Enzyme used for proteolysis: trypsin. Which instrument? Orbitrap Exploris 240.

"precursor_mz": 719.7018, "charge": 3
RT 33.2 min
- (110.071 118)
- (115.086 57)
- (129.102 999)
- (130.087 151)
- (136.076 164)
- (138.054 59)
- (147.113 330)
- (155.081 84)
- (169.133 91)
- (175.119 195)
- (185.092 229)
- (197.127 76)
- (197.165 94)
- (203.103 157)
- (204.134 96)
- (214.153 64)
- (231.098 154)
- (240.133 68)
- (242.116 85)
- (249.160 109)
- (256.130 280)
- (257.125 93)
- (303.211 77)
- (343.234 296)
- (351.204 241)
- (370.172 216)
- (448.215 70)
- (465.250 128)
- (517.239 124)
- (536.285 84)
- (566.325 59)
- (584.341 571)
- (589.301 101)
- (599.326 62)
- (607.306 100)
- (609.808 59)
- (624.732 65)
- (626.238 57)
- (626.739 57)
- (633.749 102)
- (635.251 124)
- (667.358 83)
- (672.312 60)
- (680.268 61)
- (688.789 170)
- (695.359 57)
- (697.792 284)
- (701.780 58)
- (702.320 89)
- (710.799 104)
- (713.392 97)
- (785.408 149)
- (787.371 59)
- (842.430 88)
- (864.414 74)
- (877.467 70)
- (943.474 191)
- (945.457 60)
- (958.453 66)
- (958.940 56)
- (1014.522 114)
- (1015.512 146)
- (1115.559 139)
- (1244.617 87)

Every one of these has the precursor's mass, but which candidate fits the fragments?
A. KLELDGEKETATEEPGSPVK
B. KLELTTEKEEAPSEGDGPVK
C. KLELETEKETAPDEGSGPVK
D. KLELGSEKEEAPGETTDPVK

Candidate A.

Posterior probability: 99%
Fragment ions: 129.102 (y1-H2O); 130.087 (y1-NH3); 147.113 (y1); 242.116 (int PGS); 343.234 (y3); 566.325 (y6-H2O); 584.341 (y6); 695.359 (y7-H2O); 713.392 (y7); 785.408 (b7); 787.371 (b14(2+)); 842.430 (y8); 864.414 (b16(2+)); 943.474 (y9); 958.453 (y18(2+)); 1014.522 (y10); 1115.559 (y11); 1244.617 (y12)